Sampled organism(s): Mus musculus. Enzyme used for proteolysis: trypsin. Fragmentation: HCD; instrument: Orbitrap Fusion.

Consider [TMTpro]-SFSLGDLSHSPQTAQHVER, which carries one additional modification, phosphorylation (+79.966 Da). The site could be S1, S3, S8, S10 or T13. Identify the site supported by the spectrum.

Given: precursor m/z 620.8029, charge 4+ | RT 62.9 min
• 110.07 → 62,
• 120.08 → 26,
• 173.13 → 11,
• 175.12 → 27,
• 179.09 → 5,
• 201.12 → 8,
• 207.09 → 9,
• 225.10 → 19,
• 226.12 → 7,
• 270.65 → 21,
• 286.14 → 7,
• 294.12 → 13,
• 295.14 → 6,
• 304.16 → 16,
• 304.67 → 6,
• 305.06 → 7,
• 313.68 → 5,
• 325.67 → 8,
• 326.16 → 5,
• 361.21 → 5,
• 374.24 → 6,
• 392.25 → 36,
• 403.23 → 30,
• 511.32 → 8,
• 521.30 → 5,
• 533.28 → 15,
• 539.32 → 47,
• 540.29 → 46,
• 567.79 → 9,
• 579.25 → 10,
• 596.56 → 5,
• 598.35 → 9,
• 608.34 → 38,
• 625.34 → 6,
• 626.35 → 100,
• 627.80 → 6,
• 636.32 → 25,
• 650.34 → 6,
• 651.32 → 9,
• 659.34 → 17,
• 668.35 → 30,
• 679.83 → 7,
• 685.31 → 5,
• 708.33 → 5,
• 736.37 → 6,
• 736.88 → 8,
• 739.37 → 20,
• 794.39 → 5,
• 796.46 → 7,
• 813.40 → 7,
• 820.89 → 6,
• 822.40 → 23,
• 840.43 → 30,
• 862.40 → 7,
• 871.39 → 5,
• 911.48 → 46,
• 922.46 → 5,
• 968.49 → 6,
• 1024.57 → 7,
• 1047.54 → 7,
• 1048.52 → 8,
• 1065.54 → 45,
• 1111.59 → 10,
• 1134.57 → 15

The evidence from y11(2+) at 685.31 and b8 at 1111.59 fits S10 and not S8. The assignment to S10 agrees with y9(2+) at 533.28, y7 at 840.43 and y9 at 1065.54, while the assignment to T13 does not. It is S10, and not S3, that fits b3 at 626.35, b6 at 911.48 and b8 at 1111.59. The site of modification is S10; the peptide is [TMTpro]-SFSLGDLSHS[Phospho]PQTAQHVER.

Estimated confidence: near certain, 99%
Fragment annotation: 110.07 -> immonium H, 120.08 -> immonium F, 173.13 -> int. SL-CO, 175.12 -> y1, 201.12 -> int. SL, 207.09 -> int. SH-H2O, 225.10 -> int. SH, 226.12 -> int. PQ, 270.65 -> y4(2+), 286.14 -> int. LGD, 304.16 -> y2, 305.06 -> int. HS[Phospho], 325.67 -> y5-H2O(2+), 326.16 -> y5-NH3(2+), 392.25 -> b1, 403.23 -> y3, 511.32 -> a2, 521.30 -> b2-H2O, 533.28 -> y9(2+), 539.32 -> b2, 540.29 -> y4, 567.79 -> y10-H3PO4(2+), 598.35 -> a3, 608.34 -> b3-H2O, 626.35 -> b3, 636.32 -> y11-H3PO4(2+), 650.34 -> y5-H2O, 651.32 -> y5-NH3, 659.34 -> b10-H3PO4(2+), 668.35 -> y5, 679.83 -> y12-H3PO4(2+), 685.31 -> y11(2+), 708.33 -> b10(2+), 736.37 -> y13-H3PO4(2+), 736.88 -> y13-H3PO4(2+) isotope, 796.46 -> b5, 820.89 -> b12(2+), 822.40 -> y15-H3PO4(2+), 840.43 -> y7, 862.40 -> b13-H2O(2+), 871.39 -> y15(2+), 911.48 -> b6, 922.46 -> y17-H3PO4(2+), 968.49 -> y8, 1024.57 -> b7, 1047.54 -> y9-H2O, 1048.52 -> y9-NH3, 1065.54 -> y9, 1111.59 -> b8, 1134.57 -> y10-H3PO4